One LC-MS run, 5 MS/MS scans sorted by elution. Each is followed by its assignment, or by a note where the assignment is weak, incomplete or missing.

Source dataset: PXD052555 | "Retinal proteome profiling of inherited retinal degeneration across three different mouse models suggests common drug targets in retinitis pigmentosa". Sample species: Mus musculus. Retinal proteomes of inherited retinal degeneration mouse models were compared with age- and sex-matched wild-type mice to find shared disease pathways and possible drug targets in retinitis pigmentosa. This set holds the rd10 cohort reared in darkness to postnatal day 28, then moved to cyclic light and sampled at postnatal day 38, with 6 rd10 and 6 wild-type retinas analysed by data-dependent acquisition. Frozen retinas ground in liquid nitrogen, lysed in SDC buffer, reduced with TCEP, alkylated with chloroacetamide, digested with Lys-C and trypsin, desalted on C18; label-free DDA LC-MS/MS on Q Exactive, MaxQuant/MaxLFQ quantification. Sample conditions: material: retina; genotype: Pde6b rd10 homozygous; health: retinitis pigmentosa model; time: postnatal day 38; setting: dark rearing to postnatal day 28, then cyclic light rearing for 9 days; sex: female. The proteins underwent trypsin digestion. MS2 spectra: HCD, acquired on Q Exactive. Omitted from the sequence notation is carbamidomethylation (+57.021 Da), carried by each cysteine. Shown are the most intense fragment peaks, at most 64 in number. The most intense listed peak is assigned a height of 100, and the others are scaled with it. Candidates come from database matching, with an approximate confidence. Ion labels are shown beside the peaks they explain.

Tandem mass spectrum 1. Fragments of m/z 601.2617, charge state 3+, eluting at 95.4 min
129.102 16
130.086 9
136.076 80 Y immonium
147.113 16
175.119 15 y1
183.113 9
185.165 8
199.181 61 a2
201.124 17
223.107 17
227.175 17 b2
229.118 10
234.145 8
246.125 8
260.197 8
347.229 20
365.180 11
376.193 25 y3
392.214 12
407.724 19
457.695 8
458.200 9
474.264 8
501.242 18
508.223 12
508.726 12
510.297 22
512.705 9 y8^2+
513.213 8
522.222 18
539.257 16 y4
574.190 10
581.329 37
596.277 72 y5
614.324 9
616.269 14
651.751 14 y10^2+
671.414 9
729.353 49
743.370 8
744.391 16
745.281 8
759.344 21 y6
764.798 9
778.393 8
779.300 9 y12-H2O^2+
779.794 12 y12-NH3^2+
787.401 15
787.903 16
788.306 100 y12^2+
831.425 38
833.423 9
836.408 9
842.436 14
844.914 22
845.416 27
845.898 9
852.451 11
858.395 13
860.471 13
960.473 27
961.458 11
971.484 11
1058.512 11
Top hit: LISWYDNEYGYSNR and a sodium ion in place of a proton (+21.982 Da), position not fixed by the fragments 90%
Neutral mass: 1800.763 Da

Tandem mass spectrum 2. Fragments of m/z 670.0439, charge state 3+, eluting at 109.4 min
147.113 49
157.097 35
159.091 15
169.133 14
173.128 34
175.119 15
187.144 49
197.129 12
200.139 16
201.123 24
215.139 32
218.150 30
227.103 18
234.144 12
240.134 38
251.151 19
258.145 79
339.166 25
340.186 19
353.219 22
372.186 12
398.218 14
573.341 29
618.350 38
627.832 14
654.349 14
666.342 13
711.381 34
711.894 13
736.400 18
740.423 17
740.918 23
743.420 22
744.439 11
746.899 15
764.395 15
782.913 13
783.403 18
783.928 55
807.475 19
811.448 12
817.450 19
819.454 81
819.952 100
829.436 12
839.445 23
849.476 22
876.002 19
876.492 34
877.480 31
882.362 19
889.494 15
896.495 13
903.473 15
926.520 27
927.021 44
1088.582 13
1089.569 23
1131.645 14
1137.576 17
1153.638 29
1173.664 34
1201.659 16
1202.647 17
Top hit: unknown
Neutral mass: 2007.110 Da

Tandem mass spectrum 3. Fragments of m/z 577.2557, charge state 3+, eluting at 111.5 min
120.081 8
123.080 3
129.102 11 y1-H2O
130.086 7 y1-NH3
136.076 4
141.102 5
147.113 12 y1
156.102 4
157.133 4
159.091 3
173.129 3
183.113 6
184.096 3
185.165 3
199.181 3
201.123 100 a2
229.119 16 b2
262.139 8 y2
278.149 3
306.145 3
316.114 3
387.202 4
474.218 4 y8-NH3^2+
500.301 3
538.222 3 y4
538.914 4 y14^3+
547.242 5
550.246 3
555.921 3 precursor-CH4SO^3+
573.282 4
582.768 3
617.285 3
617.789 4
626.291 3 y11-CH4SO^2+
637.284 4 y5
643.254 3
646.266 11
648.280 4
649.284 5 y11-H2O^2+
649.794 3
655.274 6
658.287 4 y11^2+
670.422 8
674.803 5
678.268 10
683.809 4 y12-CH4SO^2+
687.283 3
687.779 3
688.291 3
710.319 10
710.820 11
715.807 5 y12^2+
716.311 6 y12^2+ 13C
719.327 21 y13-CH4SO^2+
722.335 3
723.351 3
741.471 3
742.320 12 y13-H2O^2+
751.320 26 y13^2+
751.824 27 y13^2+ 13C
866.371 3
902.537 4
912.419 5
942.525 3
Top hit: DLADELALVDVM(+15.99)EDK plus a calcium ion in place of two protons (+37.947 Da), site not determined 90%
Neutral mass: 1728.745 Da

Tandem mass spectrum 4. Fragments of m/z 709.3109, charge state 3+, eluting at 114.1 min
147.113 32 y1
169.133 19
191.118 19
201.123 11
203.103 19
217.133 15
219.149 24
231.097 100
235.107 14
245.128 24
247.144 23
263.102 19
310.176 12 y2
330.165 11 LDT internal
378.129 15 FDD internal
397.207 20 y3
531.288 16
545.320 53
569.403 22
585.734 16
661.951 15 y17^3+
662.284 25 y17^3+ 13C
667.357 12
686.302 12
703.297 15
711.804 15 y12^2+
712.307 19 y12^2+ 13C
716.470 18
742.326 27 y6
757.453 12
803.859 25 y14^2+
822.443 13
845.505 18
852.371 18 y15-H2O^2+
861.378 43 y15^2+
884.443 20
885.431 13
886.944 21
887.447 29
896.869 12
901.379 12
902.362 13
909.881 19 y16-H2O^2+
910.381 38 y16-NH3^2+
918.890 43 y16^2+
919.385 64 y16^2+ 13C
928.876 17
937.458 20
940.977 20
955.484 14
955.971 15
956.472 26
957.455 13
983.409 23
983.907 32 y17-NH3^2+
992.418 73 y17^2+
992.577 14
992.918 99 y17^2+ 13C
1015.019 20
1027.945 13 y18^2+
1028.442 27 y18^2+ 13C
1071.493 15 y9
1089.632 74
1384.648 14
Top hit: AAFDDAIAELDTLSEESYK + a potassium ion in place of a proton (+37.956 Da) (site open) 90%
Neutral mass: 2124.911 Da

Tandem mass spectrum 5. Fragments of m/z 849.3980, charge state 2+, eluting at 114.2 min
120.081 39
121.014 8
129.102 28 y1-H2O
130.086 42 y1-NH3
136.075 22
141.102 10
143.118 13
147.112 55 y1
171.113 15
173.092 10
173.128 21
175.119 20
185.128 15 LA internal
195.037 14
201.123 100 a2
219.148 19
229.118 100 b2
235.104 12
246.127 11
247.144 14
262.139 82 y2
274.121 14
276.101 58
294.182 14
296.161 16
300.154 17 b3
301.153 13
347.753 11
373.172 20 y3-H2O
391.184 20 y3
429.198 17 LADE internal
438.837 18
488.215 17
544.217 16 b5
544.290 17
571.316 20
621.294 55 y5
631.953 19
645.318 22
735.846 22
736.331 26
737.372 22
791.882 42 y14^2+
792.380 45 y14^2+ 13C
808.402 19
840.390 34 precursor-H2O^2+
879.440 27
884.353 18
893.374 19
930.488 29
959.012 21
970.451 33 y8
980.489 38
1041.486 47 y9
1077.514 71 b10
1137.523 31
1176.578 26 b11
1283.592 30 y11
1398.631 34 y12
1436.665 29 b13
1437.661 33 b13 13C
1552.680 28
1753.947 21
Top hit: DLADELALVDVMEDK with a sodium ion in place of a proton (+21.982 Da) (unlocalised) 90%
Neutral mass: 1696.781 Da